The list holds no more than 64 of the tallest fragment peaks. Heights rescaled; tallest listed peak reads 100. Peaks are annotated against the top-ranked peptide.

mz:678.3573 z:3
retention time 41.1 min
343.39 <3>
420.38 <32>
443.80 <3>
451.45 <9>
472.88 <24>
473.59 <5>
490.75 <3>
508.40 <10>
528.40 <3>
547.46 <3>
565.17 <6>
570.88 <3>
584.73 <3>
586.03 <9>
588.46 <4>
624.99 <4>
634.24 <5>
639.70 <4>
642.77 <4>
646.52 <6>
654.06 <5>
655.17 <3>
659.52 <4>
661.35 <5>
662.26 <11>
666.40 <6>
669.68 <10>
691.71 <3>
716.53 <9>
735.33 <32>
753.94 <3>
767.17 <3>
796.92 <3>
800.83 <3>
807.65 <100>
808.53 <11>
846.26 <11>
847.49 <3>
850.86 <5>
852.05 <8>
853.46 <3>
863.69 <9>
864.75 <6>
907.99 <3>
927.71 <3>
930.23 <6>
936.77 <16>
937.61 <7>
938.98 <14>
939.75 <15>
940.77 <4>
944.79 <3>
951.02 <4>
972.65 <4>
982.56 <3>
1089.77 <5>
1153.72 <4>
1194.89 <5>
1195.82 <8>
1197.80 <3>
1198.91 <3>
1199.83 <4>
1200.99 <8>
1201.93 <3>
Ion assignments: y3 +PAR at 343.39 | y5 +FR at 646.52 | y8(2+) +PNS at 472.88 | y10(2+) +PE at 586.03 | y11(2+) +F at 659.52 | y14(2+) +PAQ at 807.65 | b1 +(tmtpro)-D at 420.38 | b3 +PA at 588.46 | b4 +Q at 716.53 | b5 +F at 863.69 | b7 +PE at 1089.77 | b12(2+) at 846.26 | b14(2+) +PA at 930.23 | b5+i at 864.75
Shortlist: {"(tmtpro)-DPAQFPEPNSFRPAR": 0.99}
Precursor mass error: +2.4 ppm; Explained intensity: 43%; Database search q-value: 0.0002; Organism: Homo sapiens; Observed mass: 2032.050 Da

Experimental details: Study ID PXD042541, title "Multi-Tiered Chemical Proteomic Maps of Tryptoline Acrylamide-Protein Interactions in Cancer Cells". Source organism: Homo sapiens. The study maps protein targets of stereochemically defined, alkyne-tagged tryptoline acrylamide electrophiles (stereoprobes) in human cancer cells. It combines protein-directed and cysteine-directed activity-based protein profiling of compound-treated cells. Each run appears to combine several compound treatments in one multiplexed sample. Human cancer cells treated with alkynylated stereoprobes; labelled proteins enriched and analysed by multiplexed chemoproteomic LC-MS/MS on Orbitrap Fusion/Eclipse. Recorded for this sample: strain: Ramos; material: cells. Peptides were produced with trypsin as the protease. Method used for fragmentation: CID. Fragments were measured at unit resolution, so match them within 0.5 m/z.